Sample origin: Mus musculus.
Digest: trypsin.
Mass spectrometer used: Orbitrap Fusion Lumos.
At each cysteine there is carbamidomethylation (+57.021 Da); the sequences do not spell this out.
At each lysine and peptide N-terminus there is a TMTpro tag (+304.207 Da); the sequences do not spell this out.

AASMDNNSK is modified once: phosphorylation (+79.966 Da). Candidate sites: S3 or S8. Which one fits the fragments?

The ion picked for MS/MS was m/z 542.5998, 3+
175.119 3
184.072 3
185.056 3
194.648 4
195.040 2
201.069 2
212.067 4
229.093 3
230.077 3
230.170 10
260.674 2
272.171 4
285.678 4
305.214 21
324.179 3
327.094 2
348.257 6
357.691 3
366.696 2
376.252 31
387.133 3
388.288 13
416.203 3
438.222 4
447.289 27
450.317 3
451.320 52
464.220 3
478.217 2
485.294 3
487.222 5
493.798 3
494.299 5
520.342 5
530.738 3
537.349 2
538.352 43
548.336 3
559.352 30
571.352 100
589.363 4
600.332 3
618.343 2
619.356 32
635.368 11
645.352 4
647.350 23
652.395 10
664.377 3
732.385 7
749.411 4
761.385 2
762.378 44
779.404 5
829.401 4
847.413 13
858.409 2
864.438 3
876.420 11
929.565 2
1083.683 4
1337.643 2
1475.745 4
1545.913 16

Supporting ion data: y2 at 538.352 and y3 at 652.395. Fit: S3, not S8. The position is S3, as in AAS[+79.9663]MDNNSK.

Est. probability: 0.99
Explained peaks: y1 +K 451.32, y2 +S 538.35, y3 +N 652.40, b1 +A 376.25, b2 +A 447.29, y2-18 520.34, y2-18^2 260.67, y3-17 635.37, y4-17 749.41, y5-17 864.44, b4-98 647.35, b5-98 762.38, b6-98 876.42, a1 348.26, int(NN) 229.09, int(DN) 230.08, whole tag 305.21